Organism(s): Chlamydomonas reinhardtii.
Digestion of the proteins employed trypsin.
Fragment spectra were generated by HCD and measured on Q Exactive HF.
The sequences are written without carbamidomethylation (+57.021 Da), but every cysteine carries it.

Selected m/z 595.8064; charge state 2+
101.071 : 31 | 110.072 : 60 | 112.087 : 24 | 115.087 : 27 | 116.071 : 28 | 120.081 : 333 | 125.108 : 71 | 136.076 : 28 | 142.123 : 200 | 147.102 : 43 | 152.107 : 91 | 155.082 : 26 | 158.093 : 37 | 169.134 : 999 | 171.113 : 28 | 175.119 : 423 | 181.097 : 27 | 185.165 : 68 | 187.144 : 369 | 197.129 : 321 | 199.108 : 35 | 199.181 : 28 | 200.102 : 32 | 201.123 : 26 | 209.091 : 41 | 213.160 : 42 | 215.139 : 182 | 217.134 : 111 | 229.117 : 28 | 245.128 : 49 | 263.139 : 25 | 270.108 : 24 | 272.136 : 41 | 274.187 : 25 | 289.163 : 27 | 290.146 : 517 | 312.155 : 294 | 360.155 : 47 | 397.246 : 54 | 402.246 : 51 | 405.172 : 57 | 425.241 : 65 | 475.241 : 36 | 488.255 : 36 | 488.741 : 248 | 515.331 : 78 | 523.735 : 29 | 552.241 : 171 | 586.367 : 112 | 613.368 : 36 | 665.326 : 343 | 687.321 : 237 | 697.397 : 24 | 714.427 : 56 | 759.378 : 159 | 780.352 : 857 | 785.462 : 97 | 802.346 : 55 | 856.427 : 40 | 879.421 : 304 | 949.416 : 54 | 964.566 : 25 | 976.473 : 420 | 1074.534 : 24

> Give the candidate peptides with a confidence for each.
LTPVDLFDDR (very high)

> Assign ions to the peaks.
175.119 (y1 +R), 290.146 (y2 +D), 405.172 (y3 +D), 552.241 (y4 +F), 665.326 (y5 +L), 780.352 (y6 +D), 879.421 (y7 +V), 976.473 (y8 +P), 488.741 (y8(2+)), 215.139 (b2 +LT), 158.093 (y1-NH3), 272.136 (y2-H2O), 197.129 (b2-H2O), 187.144 (a2), 171.113 (TP-CO internal), 181.097 (TP-H2O internal), 199.108 (TP internal), 201.123 (DL-CO internal), 229.117 (DL internal), 312.155 (PVD internal), 425.241 (PVDL internal), 112.087 (imm R-NH3), 120.081 (imm F)

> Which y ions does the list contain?
y1, y2, y3, y4, y5, y6, y7 and y8.